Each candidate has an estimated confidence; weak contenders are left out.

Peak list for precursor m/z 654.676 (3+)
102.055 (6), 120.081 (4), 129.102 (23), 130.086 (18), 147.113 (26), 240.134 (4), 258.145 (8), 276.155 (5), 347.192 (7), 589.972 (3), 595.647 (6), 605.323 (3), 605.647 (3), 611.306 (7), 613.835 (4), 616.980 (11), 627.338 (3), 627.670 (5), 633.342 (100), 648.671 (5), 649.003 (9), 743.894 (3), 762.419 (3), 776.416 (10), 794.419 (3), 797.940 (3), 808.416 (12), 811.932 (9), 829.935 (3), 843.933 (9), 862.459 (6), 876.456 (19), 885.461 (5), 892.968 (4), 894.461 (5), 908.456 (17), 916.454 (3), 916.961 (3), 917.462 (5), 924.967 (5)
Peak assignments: 147.113 y(1) +K, 276.155 y(2) +E, 347.192 y(3) +A, 924.967 y(15)^2, 616.980 y(15)^3, 613.835 b(10)^2, 743.894 b(12)^2 +LM[Oxidation], 808.416 b(13)^2 +E, 843.933 b(14)^2 +A, 908.456 b(15)^2 +E, 129.102 y(1)-18, 130.086 y(1)-17, 258.145 y(2)-18, 892.968 y(15)-64^2, 916.454 y(15)-17^2, 605.323 b(10)-17^2, 633.342 prec-64^3, 648.671 prec-18^3, 649.003 prec-17^3, 102.055 Imm-E, 120.081 Imm-F, 916.961 y(15)-17^2 iso1, 917.462 y(15)-17^2 iso2
Interpretation: IPEAIRRNFELM[Oxidation]EAEK [0.99]
Elemental formula: C85H140N24O27S
Monoisotopic mass: 1961.0040 Da
Backbone bonds with an ion: 6 of 15
Source protein: Erlin-1 (ERLIN1, O75477)
Protein positions: 177-192
Precursor neutral mass: 1961.006 Da
Residues the ladder does not order: P2-E10, L11-M12

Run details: Taxon: Homo sapiens. Experimental condition: method: Q Exactive, LC-MS/MS. Protease used: trypsin. Which fragmentation method? HCD.